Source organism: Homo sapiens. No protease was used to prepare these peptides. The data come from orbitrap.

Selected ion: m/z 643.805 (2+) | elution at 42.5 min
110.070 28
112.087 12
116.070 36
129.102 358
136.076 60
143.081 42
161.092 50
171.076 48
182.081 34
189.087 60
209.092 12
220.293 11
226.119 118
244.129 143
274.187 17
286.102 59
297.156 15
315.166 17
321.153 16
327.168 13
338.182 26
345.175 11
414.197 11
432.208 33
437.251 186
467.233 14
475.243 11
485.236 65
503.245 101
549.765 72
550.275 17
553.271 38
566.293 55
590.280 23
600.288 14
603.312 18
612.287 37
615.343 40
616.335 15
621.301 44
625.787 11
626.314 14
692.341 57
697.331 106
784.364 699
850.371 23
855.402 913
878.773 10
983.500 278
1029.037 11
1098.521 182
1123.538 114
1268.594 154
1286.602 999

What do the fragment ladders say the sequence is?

The precursor has m/z 643.805 and charge 2+, which gives a neutral mass of 1285.595 Da.

y series, C-terminal residue first, counted from water plus a proton (19.018):
y1 182.081: +163.063 = Y
y2 338.182: +156.101 = R
y3 437.251: +99.069 = V
y4 566.293: +129.042 = E
y5 697.331: +131.038 = M
y6 784.364: +87.033 = S
y7 855.402: +71.038 = A
y8 983.500: +128.098 = K
y9 1098.521: +115.021 = D
Whole peptide (MH+) minus the last y ion: 188.08 = a gap (could be G + M, or S + T, in either order)

b ladder (N-terminus first), start = proton (1.007):
b2 189.087: +188.080 = a gap (could be G + M, or S + T, in either order)
b4 432.208: +243.121 = a gap (could be D + K, or R + S, in either order)
b5 503.245: +71.037 = A
b6 590.280: +87.035 = S

These steps get as far as [188.080 Da]DKASMEVRY, leaving the gaps open.

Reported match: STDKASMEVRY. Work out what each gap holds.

188.080 Da is ST, whose residues add up to 188.080.
Peptide mass: 1285.597 Da (calculated).

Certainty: 99%
Interpreted peaks:
mz,ion
182.08,y1
338.18,y2
437.25,y3
566.29,y4
697.33,y5
784.36,y6
855.40,y7
983.50,y8
1098.52,y9
549.77,y9++
600.29,y10++
189.09,b2
432.21,b4
503.25,b5
590.28,b6
553.27,b10++
321.15,y2-NH3
171.08,b2-H2O
286.10,b3-H2O
414.20,b4-H2O
485.24,b5-H2O
161.09,a2
1286.60,parent
244.13,int DK
315.17,int DKA
327.17,int TDK-H2O
345.18,int TDK
112.09,imm. R-NH3
136.08,imm. Y